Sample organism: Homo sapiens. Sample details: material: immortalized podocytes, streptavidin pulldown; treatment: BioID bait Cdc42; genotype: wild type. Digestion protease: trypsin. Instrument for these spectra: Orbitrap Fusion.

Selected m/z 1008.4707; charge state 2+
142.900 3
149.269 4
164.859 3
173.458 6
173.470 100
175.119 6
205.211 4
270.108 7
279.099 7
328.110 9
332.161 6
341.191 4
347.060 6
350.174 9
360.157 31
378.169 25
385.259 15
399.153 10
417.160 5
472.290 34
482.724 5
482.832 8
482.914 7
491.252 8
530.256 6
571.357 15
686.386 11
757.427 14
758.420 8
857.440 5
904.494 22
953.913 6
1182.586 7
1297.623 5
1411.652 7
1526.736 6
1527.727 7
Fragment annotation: 175.12 [y1], 279.10 [b2], 350.17 [a3], 360.16 [b3-H2O], 378.17 [b3], 385.26 [y3], 472.29 [y4], 491.25 [b4], 571.36 [y5], 686.39 [y6], 757.43 [y7], 904.49 [y8], 1182.59 [y10], 1297.62 [y11], 1411.65 [y12]
Best candidate: (+27.99)-YSVLNNDDYFADVSPLR - favoured; or YS(+27.99)VLNNDDYFADVSPLR - outside chance
Observed mass: 2014.927 Da